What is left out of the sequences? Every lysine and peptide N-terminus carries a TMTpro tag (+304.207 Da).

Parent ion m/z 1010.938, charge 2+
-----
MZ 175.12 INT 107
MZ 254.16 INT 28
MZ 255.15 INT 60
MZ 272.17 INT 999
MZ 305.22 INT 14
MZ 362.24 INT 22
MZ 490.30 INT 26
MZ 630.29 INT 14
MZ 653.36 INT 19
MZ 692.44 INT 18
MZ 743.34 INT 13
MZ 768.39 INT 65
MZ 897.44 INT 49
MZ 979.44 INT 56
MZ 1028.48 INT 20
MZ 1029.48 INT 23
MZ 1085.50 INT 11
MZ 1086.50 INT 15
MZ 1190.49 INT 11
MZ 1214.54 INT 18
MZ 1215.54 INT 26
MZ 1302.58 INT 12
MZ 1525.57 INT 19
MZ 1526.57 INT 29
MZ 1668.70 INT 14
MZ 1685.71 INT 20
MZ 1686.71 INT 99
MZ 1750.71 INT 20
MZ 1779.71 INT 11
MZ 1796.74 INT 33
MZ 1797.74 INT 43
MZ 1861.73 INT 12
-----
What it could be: {"GQYDEMGESM[Oxidation]ADDPR": 0.99}
Chemical formula: C75[13C]7H126N20[15N]2O33S2 | Share of listed intensity explained: 80% | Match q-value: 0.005 | Source protein: Protein piccolo (Pclo, Q9QYX7) | Position in protein: 3350-3364 | Taxon: Mus musculus | Order not shown by the fragments: S9-D13
Ions assigned:
- y1 +R, 175.12
- y2 +P, 272.17
- b1 +G, 362.24
- b2 +Q, 490.30
- b3 +Y, 653.36
- b4 +D, 768.39
- b5 +E, 897.44
- b6 +M, 1028.48
- b7 +G, 1085.50
- b8 +E, 1214.54
- y2-H2O, 254.16
- y2-NH3, 255.15
- y7-CH4SO, 743.34
- b13-CH4SO, 1685.71
- tag ion, 305.22
- b6 isotope, 1029.48
- b7 isotope, 1086.50
- b8 isotope, 1215.54

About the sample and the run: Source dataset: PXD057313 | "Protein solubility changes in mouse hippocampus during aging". The sample was taken from Mus musculus. Conditions of this sample: run type: fraction series; material: hippocampus; fraction: 7. Protease for the digest: trypsin. These are HCD spectra acquired on Orbitrap Exploris 480.